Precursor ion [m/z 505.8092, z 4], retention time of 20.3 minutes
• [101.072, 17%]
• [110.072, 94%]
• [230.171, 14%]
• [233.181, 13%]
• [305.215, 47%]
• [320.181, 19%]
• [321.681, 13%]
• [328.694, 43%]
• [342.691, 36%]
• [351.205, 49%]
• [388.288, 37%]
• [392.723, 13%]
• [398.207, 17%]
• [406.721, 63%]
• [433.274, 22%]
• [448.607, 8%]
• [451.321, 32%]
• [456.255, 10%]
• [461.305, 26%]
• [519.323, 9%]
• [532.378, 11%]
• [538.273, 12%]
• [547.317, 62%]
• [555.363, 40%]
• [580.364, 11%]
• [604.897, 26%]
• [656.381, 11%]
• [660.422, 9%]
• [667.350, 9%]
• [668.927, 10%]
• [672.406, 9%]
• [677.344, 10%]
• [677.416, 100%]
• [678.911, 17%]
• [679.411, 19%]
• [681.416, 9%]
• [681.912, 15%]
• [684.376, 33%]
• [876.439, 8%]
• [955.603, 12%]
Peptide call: [+304.2071]-QNHQVK[+304.2071]PEK[+304.2071], probability 99%
Modifications: a TMTpro tag on the N-terminus, a TMTpro tag on K6 and a TMTpro tag on K9; Calculated mass: 2019.2047 Da; Cleavages seen: 8 of 8; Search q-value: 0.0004; Organism: Homo sapiens; Residues the ladder does not order: none
Peak assignments: 677.416 y3, 110.072 immonium H, 406.721 b4++, 547.317 b2, 305.215 cleaved tag, 555.363 y4++, 342.691 b3++, 684.376 b3, 451.321 y1, 604.897 y5++, 433.274 b1, 101.072 immonium Q, 398.207 b4-NH3++, 656.381 a3, 580.364 y2, 532.378 int VK[+304.2071], 456.255 b5++, 668.927 y6++, 672.406 b6++, 519.323 a2, 667.350 b3-NH3, 448.607 b6+++

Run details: Taxonomy: Homo sapiens. Sample conditions: material: cells; health: childhood B cell precursor acute lymphoblastic leukemia; extract: soluble protein after heat treatment; fraction: 55. Digestion of the proteins employed trypsin. Which instrument and fragmentation? Q Exactive HF and HCD.